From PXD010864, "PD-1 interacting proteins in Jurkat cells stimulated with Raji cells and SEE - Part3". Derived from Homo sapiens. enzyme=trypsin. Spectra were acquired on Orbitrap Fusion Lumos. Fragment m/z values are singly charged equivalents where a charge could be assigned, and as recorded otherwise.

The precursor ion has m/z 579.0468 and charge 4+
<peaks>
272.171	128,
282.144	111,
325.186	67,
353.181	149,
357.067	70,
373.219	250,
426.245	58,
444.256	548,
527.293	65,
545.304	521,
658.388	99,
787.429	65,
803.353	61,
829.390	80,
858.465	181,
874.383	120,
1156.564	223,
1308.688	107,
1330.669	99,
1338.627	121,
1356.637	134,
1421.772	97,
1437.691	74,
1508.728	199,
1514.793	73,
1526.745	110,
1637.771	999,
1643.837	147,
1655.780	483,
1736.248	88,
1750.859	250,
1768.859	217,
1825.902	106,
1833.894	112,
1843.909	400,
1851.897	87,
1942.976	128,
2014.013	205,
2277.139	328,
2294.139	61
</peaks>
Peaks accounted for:
272.171  y2 +PR
373.219  y3 +T
444.256  y4 +A
545.304  y5 +T
658.388  y6 +L
787.429  y7 +E
858.465  y8 +A
1308.688  y12
1421.772  y13 +L
1643.837  y15 +E[+21.9819]A
1843.909  y17 +AE
1942.976  y18 +V
2014.013  y19 +A
1356.637  b13
1526.745  b15 +VA
1655.780  b16 +E
1768.859  b17 +L
426.245  y4-H2O
527.293  y5-H2O
1825.902  y17-H2O
282.144  b3-H2O
353.181  b4-H2O
803.353  b8-H2O
874.383  b9-H2O
1338.627  b13-H2O
1437.691  b14-H2O
1508.728  b15-H2O
1637.771  b16-H2O
1750.859  b17-H2O
1851.897  b18-H2O
First choice: EGLAVAEEALVDHVAELTATPR with a sodium ion in place of a proton (+21.982 Da); the site is not settled
Reliability: highly likely
Also possible: none in contention
Protein's organism: Homo sapiens
Measured neutral mass: 2312.158 Da